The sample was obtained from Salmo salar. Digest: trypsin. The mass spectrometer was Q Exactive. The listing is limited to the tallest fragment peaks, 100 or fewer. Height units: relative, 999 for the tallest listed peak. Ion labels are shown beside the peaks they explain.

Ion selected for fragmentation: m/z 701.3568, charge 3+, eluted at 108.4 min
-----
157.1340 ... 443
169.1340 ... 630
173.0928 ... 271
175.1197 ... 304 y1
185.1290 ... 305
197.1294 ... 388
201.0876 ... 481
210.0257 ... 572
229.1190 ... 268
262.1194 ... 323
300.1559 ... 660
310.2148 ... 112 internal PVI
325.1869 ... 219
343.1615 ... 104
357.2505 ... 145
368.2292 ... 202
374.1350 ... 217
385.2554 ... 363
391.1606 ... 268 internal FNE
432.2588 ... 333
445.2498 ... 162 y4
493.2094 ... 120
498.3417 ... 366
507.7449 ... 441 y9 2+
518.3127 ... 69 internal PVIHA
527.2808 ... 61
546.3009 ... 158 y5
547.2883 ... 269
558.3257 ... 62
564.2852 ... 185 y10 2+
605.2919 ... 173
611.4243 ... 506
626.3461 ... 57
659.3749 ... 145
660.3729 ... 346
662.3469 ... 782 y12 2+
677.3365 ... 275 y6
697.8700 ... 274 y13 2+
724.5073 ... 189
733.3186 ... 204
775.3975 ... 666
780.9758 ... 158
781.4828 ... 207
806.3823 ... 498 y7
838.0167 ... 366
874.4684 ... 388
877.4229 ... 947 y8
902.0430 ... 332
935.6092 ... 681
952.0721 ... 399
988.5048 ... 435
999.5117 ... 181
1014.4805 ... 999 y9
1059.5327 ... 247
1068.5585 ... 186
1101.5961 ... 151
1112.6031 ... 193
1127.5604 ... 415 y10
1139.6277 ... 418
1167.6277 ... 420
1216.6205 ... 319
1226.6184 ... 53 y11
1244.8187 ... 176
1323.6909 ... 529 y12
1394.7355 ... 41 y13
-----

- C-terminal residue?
  Arginine, i.e. R.

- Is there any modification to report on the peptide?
  No modification to report.

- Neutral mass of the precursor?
  It comes to 2101.049 Da, via (m/z − 1.00728) × 3.

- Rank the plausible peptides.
  1. GIFNEFAPVIHAEMTGNVR (confident)

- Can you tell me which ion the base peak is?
  The ion at m/z 1014.4805 is y9, corresponding to the last 9 residues (HAEMTGNVR), charge 1+.

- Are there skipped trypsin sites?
  Missed cleavages: none.

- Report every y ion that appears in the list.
  y1, y4, y5, y6, y7, y8, y9, y10, y11, y12 and y13.

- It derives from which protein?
  Complement C3 (LOC106595495, A0A1S3QRL5), residues 1118 to 1136 (not unique: other genes encoding it, 2).